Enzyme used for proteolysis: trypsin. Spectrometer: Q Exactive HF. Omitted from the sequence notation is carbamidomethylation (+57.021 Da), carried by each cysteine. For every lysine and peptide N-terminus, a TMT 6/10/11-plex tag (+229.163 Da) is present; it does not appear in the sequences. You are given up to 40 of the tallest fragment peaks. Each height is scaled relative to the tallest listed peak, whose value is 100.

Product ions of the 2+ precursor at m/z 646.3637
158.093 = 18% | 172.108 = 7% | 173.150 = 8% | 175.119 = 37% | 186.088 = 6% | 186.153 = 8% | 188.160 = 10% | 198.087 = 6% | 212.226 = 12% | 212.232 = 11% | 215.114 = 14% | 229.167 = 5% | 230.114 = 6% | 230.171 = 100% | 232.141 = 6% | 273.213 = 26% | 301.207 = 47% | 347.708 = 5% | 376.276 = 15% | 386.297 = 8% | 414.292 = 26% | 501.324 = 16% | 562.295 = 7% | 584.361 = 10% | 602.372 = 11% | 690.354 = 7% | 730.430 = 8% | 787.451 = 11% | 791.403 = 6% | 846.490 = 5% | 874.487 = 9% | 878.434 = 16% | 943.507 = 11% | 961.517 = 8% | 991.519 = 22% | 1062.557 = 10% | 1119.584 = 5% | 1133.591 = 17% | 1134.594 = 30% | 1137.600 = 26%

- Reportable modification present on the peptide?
  None to report.

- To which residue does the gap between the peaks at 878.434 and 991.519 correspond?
  The spacing comes out at 113.085. That corresponds to leucine or isoleucine (L/I), residue mass 113.084.

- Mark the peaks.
  230.171 is whole tag; 301.207 is b1; 175.119 is y1; 273.213 is a1; 414.292 is b2; 991.519 is y10; 158.093 is y1-NH3; 501.324 is b3; 878.434 is y9; 215.114 is y2-NH3; 943.507 is b8-H2O; 602.372 is b4; 787.451 is b6; 584.361 is b4-H2O; 874.487 is b7; 961.517 is b8; 730.430 is b5; 386.297 is a2; 690.354 is y7; 562.295 is y6; 232.141 is y2; 186.088 is int(QG); 230.114 is int(TQ); 791.403 is y8; 846.490 is a7

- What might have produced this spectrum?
  #1 ALSTQGSSVGR, probability 99%

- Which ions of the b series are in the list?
  b1, b2, b3, b4, b5, b6, b7 and b8.